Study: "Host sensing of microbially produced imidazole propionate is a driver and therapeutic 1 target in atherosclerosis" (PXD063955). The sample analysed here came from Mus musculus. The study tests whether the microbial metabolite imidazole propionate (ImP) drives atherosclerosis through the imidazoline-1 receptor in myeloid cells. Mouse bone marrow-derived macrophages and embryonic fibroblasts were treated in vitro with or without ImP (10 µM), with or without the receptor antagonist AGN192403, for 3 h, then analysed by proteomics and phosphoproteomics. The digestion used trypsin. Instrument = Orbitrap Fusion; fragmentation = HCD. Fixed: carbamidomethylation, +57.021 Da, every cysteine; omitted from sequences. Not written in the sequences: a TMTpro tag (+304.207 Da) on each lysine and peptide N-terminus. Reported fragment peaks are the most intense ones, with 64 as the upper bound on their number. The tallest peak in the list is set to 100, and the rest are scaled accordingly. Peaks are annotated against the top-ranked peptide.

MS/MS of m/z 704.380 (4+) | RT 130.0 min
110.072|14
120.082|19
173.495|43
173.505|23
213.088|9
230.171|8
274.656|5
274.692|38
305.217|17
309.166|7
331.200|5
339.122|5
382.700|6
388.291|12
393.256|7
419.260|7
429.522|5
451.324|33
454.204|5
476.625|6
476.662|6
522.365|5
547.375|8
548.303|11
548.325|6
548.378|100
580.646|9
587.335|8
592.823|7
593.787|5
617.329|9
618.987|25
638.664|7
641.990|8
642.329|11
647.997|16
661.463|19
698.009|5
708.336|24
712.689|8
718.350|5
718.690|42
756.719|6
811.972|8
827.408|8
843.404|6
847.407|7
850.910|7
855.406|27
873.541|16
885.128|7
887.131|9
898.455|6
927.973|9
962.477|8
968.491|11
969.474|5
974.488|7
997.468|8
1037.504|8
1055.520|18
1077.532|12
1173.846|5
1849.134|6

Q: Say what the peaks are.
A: 548.378 [y2], 718.690 [b13+++], 274.692 [y2++], 451.324 [y1], 855.406 [b4], 618.987 [b10+++], 708.336 [b3], 120.082 [imm(F)], 661.463 [y3], 1055.520 [b6], 305.217 [intact tag], 873.541 [y5], 647.997 [b11+++], 110.072 [imm(H)], 1077.532 [b13++], 548.303 [b2], 968.491 [b5], 580.646 [b9+++], 927.973 [b10++], 213.088 [int(PD)], 827.408 [a4], 811.972 [y9++], 962.477 [b11-H2O++], 1037.504 [b6-H2O], 587.335 [y10+++], 419.260 [b1]

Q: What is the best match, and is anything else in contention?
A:
#1 NECFLSHKDDSPDLPK (confidence 0.99)

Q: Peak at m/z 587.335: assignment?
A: The peak at m/z 587.335 is assigned to y10+++, which represents the last 10 residues (HKDDSPDLPK), charge 3+.

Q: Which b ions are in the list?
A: b1, b2, b3, b4, b5, b6, b9, b10, b11 and b13.